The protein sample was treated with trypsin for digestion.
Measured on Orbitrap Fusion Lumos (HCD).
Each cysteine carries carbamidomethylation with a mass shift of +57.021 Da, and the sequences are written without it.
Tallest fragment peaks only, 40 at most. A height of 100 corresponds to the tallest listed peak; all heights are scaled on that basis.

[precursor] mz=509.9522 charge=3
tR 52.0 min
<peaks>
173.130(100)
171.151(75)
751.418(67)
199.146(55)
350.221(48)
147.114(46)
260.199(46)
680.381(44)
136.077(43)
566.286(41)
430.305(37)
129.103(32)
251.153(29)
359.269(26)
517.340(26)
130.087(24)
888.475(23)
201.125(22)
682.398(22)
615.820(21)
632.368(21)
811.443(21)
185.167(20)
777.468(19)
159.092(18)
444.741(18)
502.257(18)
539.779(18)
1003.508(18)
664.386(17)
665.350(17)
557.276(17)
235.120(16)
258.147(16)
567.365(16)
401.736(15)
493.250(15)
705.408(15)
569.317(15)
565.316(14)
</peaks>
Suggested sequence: VVVVGAN[+0.9840]HAGTSFIR
Est. probability: 99%
Modified residues: deamidation on N7; Explained intensity: 37%
Peak labels:
680.381 → y6
751.418 → y7
888.475 → y8
444.741 → y8^2+
1003.508 → y9
502.257 → y9^2+
566.286 → y11^2+
615.820 → y12^2+
665.350 → y13^2+
199.146 → b2
493.250 → y9-H2O^2+
557.276 → y11-H2O^2+
171.151 → a2